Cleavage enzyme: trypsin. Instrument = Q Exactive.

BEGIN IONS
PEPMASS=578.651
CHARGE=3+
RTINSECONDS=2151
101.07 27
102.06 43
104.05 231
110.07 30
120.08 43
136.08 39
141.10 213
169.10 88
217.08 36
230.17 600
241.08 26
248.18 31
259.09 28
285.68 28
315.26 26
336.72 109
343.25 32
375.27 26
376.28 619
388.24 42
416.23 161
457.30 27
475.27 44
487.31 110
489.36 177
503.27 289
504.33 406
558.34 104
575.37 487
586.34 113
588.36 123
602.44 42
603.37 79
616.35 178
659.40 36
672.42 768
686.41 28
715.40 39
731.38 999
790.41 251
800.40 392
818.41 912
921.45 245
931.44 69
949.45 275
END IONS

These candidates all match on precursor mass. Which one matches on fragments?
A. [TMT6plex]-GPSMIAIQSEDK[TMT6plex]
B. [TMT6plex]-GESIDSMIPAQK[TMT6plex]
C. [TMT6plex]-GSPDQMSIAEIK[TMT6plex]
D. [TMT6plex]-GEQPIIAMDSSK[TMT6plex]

Choose B, [TMT6plex]-GESIDSMIPAQK[TMT6plex]. Matches (b and y ions) = 2 for A, 11 for B, 2 for C and 2 for D.

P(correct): 0.99
Ion assignments: 101.07 immonium Q, 102.06 immonium E, 104.05 immonium M, 141.10 int(PA-28), 169.10 int(PA), 217.08 int(ES), 230.17 whole tag, 336.72 y4^2, 376.28 y1, 388.24 a2, 416.23 b2, 475.27 a3, 487.31 y2-17, 503.27 b3, 504.33 y2, 558.34 y3-17, 575.37 y3, 588.36 a4, 616.35 b4, 672.42 y4, 731.38 b5, 790.41 a6, 800.40 b6-18, 818.41 b6, 921.45 a7, 931.44 b7-18, 949.45 b7